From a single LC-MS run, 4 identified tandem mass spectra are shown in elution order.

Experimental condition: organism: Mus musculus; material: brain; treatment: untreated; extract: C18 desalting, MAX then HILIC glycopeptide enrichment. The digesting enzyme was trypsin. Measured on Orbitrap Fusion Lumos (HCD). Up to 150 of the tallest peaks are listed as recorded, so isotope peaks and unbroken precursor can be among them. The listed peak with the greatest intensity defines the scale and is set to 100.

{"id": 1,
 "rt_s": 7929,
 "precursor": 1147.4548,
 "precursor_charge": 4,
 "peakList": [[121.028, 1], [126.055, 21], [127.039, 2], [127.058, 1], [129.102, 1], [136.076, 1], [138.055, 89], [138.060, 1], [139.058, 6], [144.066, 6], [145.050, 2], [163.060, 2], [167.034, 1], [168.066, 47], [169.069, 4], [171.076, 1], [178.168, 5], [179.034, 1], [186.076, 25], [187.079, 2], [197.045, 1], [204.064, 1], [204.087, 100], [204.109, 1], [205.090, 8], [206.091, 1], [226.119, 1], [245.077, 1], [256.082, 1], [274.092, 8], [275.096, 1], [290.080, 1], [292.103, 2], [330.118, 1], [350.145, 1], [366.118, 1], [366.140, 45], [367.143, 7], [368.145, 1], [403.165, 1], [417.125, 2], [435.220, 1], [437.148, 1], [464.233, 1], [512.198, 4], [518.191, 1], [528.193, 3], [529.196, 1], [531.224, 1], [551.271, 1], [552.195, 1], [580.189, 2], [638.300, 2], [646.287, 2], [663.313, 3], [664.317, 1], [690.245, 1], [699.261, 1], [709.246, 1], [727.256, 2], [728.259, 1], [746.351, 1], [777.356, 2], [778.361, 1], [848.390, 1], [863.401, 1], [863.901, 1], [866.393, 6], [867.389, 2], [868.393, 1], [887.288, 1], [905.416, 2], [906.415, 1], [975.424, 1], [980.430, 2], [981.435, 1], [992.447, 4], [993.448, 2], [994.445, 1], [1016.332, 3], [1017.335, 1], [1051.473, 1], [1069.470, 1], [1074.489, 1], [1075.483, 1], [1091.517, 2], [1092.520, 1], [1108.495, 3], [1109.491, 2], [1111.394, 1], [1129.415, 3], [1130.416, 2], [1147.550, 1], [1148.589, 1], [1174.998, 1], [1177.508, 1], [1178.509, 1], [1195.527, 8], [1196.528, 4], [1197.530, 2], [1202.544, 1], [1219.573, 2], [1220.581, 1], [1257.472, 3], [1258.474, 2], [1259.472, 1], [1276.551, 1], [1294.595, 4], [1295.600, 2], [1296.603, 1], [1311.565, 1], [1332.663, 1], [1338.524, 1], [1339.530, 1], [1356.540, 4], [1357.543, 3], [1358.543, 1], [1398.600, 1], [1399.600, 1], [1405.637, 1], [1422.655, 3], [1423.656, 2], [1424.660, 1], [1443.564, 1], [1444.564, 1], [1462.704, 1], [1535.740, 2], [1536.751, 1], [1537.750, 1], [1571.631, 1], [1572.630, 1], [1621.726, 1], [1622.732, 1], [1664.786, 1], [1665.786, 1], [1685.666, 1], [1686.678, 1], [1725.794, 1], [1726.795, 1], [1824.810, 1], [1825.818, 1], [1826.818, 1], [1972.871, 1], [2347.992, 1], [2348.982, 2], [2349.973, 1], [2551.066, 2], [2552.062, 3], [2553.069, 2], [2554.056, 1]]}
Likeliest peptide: DEGDYFC(+57.02)ELQVSGANPMSSNK with an N-glycan of about 2239 Da, composition not settled
Conf.: 0.90
Neutral mass: 4585.790 Da
Peak identities:
129.102  y1-H2O+
138.055  ox HexNAc fragment
139.058  ox HexNAc fragment iso1
144.066  ox HexNAc fragment
168.066  ox HexNAc-2H2O
169.069  ox HexNAc-2H2O iso1
186.076  ox HexNAc-H2O
187.079  ox HexNAc-H2O iso1
204.087  ox HexNAc
205.090  ox HexNAc iso1
206.091  ox HexNAc iso2
290.080  int. C(+57.02)E
366.140  ox HexHexNAc
367.143  ox HexHexNAc iso1
368.145  ox HexHexNAc iso2
403.165  int. C(+57.02)EL
417.125  b4+
437.148  int. FC(+57.02)E
512.198  ox HexHexNAcFuc
528.193  ox Hex2HexNAc
529.196  ox Hex2HexNAc iso1
531.224  int. C(+57.02)ELQ
552.195  a5+
580.189  b5+
646.287  y6-NH3+
663.313  y6+
664.317  y6+ iso1
699.261  a6+
727.256  b6+
728.259  b6+ iso1
777.356  y7+
778.361  y7+ iso1
887.288  b7+
905.416  y9+
906.415  y9+ iso1
975.424  y10-NH3+
992.447  y10+
993.448  y10+ iso1
994.445  y10+ iso2
1016.332  b8+
1017.335  b8+ iso1
1091.517  y11+
1092.520  y11+ iso1
1129.415  b9+
1130.416  b9+ iso1
1219.573  y12+
1220.581  y12+ iso1
1257.472  b10+
1258.474  b10+ iso1
1259.472  b10+ iso2
1356.540  b11+
1357.543  b11+ iso1
1358.543  b11+ iso2
2347.992  Y0+
2348.982  Y0+ iso1
2349.973  Y0+ iso2
2551.066  Y1+
2552.062  Y1+ iso1
2553.069  Y1+ iso2
2554.056  Y1+ iso3

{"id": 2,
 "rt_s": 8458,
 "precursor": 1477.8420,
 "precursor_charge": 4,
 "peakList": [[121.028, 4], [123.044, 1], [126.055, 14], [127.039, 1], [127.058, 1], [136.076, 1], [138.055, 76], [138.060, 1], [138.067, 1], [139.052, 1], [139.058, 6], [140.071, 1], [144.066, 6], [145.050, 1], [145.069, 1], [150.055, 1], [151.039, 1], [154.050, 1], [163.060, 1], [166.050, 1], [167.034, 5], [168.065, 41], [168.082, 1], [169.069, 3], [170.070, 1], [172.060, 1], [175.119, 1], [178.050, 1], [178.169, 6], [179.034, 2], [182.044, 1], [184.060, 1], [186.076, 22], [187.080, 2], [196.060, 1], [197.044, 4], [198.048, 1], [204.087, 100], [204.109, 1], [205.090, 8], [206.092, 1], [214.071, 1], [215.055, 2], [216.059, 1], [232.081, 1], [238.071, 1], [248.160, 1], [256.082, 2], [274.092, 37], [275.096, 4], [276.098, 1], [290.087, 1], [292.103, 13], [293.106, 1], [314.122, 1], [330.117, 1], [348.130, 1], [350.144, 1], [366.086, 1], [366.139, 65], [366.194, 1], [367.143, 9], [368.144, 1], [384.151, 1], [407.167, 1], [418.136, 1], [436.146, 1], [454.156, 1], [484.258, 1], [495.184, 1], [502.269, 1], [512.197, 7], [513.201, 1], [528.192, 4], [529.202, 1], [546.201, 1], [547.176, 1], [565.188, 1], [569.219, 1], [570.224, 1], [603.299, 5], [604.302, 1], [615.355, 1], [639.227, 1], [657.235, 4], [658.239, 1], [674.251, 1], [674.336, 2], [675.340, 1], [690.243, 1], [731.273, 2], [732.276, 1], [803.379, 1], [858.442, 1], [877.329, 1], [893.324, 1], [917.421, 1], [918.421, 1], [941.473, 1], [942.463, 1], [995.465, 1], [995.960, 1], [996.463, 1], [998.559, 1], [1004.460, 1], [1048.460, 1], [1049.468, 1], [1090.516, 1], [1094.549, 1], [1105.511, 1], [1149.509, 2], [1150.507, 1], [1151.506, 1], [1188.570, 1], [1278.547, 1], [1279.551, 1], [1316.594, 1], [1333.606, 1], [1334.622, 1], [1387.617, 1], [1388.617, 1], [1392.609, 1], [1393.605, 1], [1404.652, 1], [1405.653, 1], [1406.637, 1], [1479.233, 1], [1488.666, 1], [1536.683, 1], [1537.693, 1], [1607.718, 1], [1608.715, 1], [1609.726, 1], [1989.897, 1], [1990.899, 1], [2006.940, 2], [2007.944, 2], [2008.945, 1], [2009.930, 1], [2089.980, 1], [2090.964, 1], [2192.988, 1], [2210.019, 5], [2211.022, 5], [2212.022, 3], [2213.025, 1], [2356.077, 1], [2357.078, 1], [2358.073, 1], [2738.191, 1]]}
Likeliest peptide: AVISMLNETMNEAPEETK plus an N-glycan near 3900 Da; its composition is open, taking the precursor as the M+1 isotope peak
Conf.: 0.90
Neutral mass: 5907.339 Da
Peak identities:
138.055  ox HexNAc fragment
144.066  ox HexNAc fragment
145.069  ox HexNAc fragment iso1
168.065  ox HexNAc-2H2O
169.069  ox HexNAc-2H2O iso1
170.070  ox HexNAc-2H2O iso2
186.076  ox HexNAc-H2O
187.080  ox HexNAc-H2O iso1
204.087  ox HexNAc
205.090  ox HexNAc iso1
206.092  ox HexNAc iso2
274.092  ox NeuAc-H2O
275.096  ox NeuAc-H2O iso1
276.098  ox NeuAc-H2O iso2
292.103  ox NeuAc
293.106  ox NeuAc iso1
366.139  ox HexHexNAc
367.143  ox HexHexNAc iso1
368.144  ox HexHexNAc iso2
512.197  ox HexHexNAcFuc
513.201  ox HexHexNAcFuc iso1
528.192  ox Hex2HexNAc
603.299  y5+
604.302  y5+ iso1
657.235  ox HexHexNAcNeuAc
658.239  ox HexHexNAcNeuAc iso1
674.336  y6+
675.340  y6+ iso1
917.421  y8+
918.421  y8+ iso1
1149.509  y10+
1150.507  y10+ iso1
1151.506  y10+ iso2
2006.940  Y0+
2007.944  Y0+ iso1
2008.945  Y0+ iso2
2210.019  Y1+
2211.022  Y1+ iso1
2212.022  Y1+ iso2
2213.025  Y1+ iso3

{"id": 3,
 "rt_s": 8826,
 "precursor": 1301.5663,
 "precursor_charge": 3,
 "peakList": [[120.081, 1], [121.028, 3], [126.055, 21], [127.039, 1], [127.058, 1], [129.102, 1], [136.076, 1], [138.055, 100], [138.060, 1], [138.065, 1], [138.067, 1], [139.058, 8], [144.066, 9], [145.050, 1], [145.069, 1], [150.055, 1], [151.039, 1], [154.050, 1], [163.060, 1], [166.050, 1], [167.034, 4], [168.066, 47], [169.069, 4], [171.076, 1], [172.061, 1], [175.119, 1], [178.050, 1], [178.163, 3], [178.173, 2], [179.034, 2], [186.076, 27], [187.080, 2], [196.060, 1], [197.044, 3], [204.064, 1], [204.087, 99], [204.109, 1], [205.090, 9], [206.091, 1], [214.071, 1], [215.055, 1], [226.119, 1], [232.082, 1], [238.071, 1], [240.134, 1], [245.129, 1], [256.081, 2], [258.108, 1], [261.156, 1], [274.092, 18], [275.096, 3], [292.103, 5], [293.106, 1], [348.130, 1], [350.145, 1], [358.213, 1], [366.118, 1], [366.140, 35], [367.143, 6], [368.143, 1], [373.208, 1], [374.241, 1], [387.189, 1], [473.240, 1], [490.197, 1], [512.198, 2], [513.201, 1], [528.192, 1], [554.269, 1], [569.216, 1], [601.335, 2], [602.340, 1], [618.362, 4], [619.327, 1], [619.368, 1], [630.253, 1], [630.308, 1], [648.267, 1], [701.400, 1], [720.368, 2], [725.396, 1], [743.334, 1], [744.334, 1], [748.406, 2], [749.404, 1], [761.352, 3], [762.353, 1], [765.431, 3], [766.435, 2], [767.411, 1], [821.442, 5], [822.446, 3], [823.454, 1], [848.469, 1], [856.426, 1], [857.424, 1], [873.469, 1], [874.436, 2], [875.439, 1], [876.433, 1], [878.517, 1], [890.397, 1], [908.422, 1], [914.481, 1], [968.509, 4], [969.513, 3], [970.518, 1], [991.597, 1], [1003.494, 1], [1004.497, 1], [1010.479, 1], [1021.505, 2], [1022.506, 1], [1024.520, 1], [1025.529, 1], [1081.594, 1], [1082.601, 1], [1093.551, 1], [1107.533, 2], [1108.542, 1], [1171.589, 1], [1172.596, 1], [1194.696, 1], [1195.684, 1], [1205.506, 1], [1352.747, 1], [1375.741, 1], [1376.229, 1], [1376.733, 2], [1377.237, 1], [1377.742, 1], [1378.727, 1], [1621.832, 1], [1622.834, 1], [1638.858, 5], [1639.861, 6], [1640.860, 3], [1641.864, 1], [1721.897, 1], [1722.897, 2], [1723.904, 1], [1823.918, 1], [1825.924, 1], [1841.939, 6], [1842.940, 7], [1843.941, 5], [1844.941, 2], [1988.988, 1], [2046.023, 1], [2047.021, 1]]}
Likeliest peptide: MTQESALIFPFLN(+2262.81)K with an M+1 precursor
Conf.: 0.90
Neutral mass: 3901.677 Da (M+1 peak)
Peak identities:
129.102  y1-H2O+
138.055  ox HexNAc fragment
144.066  ox HexNAc fragment
145.069  ox HexNAc fragment iso1
168.066  ox HexNAc-2H2O
169.069  ox HexNAc-2H2O iso1
186.076  ox HexNAc-H2O
187.080  ox HexNAc-H2O iso1
204.087  ox HexNAc
205.090  ox HexNAc iso1
206.091  ox HexNAc iso2
245.129  int. FP
258.108  int. QE
274.092  ox NeuAc-H2O
275.096  ox NeuAc-H2O iso1
292.103  ox NeuAc
293.106  ox NeuAc iso1
358.213  int. IFP
366.140  ox HexHexNAc
367.143  ox HexHexNAc iso1
368.143  ox HexHexNAc iso2
512.198  ox HexHexNAcFuc
513.201  ox HexHexNAcFuc iso1
528.192  ox Hex2HexNAc
601.335  y5-NH3+
602.340  y5-NH3+ iso1
618.362  y5+
619.368  y5+ iso1
648.267  b6+
743.334  b7-H2O+
744.334  b7-H2O+ iso1
748.406  y6-NH3+
749.404  y6-NH3+ iso1
761.352  b7+
762.353  b7+ iso1
765.431  y6+
766.435  y6+ iso1
856.426  b8-H2O+
857.424  b8-H2O+ iso1
874.436  b8+
875.439  b8+ iso1
1021.505  b9+
1022.506  b9+ iso1
1638.858  Y0+
1639.861  Y0+ iso1
1640.860  Y0+ iso2
1641.864  Y0+ iso3
1841.939  Y1+
1842.940  Y1+ iso1
1843.941  Y1+ iso2
1844.941  Y1+ iso3

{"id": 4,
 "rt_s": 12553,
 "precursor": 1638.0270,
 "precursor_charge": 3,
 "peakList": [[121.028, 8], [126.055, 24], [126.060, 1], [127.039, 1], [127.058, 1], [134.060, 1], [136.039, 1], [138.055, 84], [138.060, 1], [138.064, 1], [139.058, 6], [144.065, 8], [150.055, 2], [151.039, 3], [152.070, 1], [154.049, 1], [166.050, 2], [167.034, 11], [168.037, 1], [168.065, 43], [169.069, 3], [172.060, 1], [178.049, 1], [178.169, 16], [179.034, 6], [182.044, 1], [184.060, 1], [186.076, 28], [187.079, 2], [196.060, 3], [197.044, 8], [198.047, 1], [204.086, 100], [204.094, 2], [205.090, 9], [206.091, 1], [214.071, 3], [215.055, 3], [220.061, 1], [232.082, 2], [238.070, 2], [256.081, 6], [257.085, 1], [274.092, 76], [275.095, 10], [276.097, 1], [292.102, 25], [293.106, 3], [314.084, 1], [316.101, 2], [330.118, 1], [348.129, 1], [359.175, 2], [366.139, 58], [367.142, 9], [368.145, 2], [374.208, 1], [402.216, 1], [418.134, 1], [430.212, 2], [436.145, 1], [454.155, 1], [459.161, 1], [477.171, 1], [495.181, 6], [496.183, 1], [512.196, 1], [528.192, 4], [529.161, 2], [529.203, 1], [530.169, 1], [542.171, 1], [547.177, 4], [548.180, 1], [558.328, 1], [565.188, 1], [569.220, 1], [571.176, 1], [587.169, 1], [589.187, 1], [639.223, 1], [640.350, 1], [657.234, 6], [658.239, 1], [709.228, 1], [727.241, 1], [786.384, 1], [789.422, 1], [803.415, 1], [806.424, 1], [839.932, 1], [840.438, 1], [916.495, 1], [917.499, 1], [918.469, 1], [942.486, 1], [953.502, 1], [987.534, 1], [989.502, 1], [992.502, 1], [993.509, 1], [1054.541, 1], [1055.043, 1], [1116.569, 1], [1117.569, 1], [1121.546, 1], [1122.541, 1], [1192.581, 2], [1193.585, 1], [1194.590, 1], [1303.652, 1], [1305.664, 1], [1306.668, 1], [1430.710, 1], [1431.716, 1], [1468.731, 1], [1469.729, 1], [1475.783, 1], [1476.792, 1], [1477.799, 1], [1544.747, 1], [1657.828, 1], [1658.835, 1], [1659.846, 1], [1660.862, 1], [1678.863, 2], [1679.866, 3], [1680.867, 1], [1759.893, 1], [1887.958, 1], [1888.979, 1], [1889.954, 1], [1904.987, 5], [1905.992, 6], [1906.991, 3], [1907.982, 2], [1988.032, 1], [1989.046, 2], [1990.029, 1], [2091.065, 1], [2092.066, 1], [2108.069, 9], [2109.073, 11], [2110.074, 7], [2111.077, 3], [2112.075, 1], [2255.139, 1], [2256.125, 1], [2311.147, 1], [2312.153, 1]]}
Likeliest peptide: LMNAPLYLAEWQN(+3007.06)ITK
Conf.: 0.90
Neutral mass: 4911.059 Da
Peak identities:
138.055  ox HexNAc fragment
139.058  ox HexNAc fragment iso1
144.065  ox HexNAc fragment
168.065  ox HexNAc-2H2O
169.069  ox HexNAc-2H2O iso1
186.076  ox HexNAc-H2O
187.079  ox HexNAc-H2O iso1
204.086  ox HexNAc
205.090  ox HexNAc iso1
206.091  ox HexNAc iso2
274.092  ox NeuAc-H2O
275.095  ox NeuAc-H2O iso1
276.097  ox NeuAc-H2O iso2
292.102  ox NeuAc
293.106  ox NeuAc iso1
359.175  b3+
366.139  ox HexHexNAc
367.142  ox HexHexNAc iso1
368.145  ox HexHexNAc iso2
374.208  int. PLY
402.216  a4+
430.212  b4+
512.196  ox HexHexNAcFuc
528.192  ox Hex2HexNAc
558.328  int. PLYLA
657.234  ox HexHexNAcNeuAc
658.239  ox HexHexNAcNeuAc iso1
987.534  b9+
1054.541  Y1++
1055.043  Y1++ iso1
1116.569  b10+
1117.569  b10+ iso1
1475.783  y12+
1476.792  y12+ iso1
1477.799  y12+ iso2
1657.828  b14+
1658.835  b14+ iso1
1659.846  b14+ iso2
1660.862  b14+ iso3
1904.987  Y0+
1905.992  Y0+ iso1
1906.991  Y0+ iso2
1907.982  Y0+ iso3
2108.069  Y1+
2109.073  Y1+ iso1
2110.074  Y1+ iso2
2111.077  Y1+ iso3